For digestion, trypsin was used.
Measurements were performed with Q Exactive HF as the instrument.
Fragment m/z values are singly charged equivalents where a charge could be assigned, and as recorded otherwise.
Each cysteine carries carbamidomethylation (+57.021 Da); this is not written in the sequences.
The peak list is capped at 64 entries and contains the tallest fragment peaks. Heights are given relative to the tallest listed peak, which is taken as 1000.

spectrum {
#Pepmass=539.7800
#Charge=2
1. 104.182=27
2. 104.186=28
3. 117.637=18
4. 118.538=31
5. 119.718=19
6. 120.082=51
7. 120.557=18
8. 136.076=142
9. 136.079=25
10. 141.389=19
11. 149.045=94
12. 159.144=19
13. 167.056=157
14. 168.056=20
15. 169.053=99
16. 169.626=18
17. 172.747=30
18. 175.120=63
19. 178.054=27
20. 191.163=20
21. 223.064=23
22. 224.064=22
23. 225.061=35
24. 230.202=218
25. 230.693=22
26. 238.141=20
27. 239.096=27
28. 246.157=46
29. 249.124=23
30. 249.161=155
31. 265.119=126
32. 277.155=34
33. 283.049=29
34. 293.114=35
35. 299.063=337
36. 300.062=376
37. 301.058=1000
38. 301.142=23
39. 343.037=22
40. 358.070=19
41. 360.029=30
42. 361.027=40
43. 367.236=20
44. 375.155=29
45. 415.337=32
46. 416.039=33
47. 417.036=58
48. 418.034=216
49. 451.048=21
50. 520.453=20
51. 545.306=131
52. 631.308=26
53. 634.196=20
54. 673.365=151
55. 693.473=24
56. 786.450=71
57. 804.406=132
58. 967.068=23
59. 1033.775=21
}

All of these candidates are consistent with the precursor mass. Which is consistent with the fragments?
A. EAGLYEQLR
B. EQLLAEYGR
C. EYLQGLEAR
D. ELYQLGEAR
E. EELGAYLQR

(C)
A count of matched b and y ions gives 2 for A, 1 for B, 6 for C, 4 for D and 1 for E.

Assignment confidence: 0.99
Ion assignments:
136.076  immonium Y
175.120  y1
246.157  y2
265.119  a2
293.114  b2
545.306  y5
673.365  y6
786.450  y7